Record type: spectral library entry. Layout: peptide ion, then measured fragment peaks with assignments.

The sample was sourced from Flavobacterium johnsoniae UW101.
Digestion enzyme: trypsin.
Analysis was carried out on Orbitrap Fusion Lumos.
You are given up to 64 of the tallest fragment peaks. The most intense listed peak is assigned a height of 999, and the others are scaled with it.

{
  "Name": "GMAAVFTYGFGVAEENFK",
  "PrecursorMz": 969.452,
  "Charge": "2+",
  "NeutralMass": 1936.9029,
  "mz_values": [161.07, 176.43, 187.14, 189.07, 195.09, 197.13, 203.08, 215.08, 230.15, 237.12, 244.09, 249.12, 251.15, 260.11, 265.12, 277.12, 280.16, 286.12, 294.15, 303.15, 314.15, 330.13, 330.18, 331.14, 341.18, 342.24, 350.22, 354.21, 385.19, 408.22, 457.28, 465.20, 494.23, 537.26, 543.31, 607.31, 656.39, 666.31, 701.71, 727.43, 737.34, 795.39, 840.51, 893.43, 904.51, 1024.63, 1040.49, 1097.52, 1240.60, 1260.58, 1289.72, 1311.63, 1361.63, 1375.65, 1375.92, 1771.71, 1780.50],
  "intensity_values": [224, 124, 276, 407, 125, 205, 139, 190, 152, 354, 137, 200, 232, 999, 206, 416, 204, 162, 383, 175, 268, 170, 170, 539, 164, 136, 152, 169, 219, 405, 144, 239, 344, 311, 519, 324, 184, 404, 169, 249, 238, 185, 266, 373, 190, 210, 184, 441, 365, 322, 156, 395, 257, 189, 165, 207, 167],
  "assignment": ["a2+", "", "", "b2+", "", "", "", "", "", "", "", "", "", "b3+", "", "", "", "", "", "a4+", "", "internal AEE", "", "b4+", "", "", "", "", "", "y3+", "", "", "", "y4+", "", "", "", "y5+", "", "", "y6+", "", "", "y8+", "", "", "y9+", "y10+", "", "y11+", "", "", "y12+", "", "", "", ""]
}
Certainty: 99%

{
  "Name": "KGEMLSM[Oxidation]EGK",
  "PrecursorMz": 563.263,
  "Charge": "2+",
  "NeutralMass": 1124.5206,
  "mz_values": [110.07, 129.10, 130.09, 131.12, 142.44, 147.11, 169.10, 186.12, 198.77, 199.18, 204.13, 226.15, 231.97, 244.16, 249.10, 261.09, 266.12, 298.14, 315.17, 318.11, 324.48, 333.18, 388.18, 415.11, 416.21, 420.70, 429.18, 431.19, 446.21, 480.21, 499.25, 503.24, 522.26, 522.75, 531.27, 531.30, 545.25, 545.74, 554.26, 554.75, 559.29, 567.24, 590.47, 616.33, 646.32, 680.33, 729.36, 747.37, 771.40, 793.35, 811.37, 841.37, 858.40, 860.47, 876.41, 882.51, 884.48, 915.41, 922.40, 933.43, 940.40, 975.88, 979.42, 997.43],
  "intensity_values": [152, 999, 112, 65, 45, 242, 58, 208, 45, 74, 504, 56, 45, 153, 69, 53, 89, 64, 211, 47, 46, 133, 70, 51, 86, 50, 53, 58, 111, 52, 71, 196, 71, 245, 947, 60, 55, 53, 54, 184, 164, 400, 51, 62, 90, 190, 123, 129, 89, 105, 189, 50, 236, 68, 132, 136, 148, 82, 87, 629, 183, 58, 115, 606],
  "assignment": ["", "y1-H2O+", "y1-NH3+", "", "", "y1+", "b2-NH3+", "b2+", "", "", "y2+", "", "", "", "", "internal EM", "", "b3-NH3+", "b3+", "internal GEM", "", "y3+", "b7-H2O++", "", "y4-CH4SO+", "", "b4-NH3+", "internal GEML", "b4+", "y4+", "", "y5-CH4SO+", "", "", "precursor-CH4SO++", "", "", "", "precursor-H2O++", "precursor-NH3++", "b5+", "y5+", "", "y6-CH4SO+", "b6+", "y6+", "b7-CH4SO+", "y7-CH4SO+", "", "b7+", "y7+", "", "b8-CH4SO+", "", "y8-CH4SO+", "", "", "", "b8+", "y9-CH4SO+", "y8+", "", "b9+", "y9+"]
}
Certainty: 99%